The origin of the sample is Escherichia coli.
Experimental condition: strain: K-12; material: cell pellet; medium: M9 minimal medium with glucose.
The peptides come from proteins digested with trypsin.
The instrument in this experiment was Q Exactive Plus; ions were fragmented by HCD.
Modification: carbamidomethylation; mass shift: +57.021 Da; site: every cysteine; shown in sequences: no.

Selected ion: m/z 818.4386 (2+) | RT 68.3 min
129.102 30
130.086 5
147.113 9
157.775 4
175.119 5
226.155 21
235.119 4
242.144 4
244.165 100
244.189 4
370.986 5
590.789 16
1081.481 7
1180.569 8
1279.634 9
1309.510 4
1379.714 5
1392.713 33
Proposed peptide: KQYEAQGFEVVIPK
Conf.: strong, 90%
PTMs: none; Formula: C76H118N18O22; Theoretical neutral mass: 1634.8668 Da; Error: -2.5 ppm; Bonds covered: 6 of 13; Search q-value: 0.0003; Protein match: Thiosulfate-binding protein (cysP, P16700); Protein positions: 226-239
Ions assigned: y_1-H2O 129.102 | y_1-NH3 130.086 | y_1 147.113 | y_2-H2O 226.155 | y_2 244.165 | b_10++ 590.789 | b_9 1081.481 | b_10 1180.569 | b_11 1279.634 | y_12 1379.714 | b_12 1392.713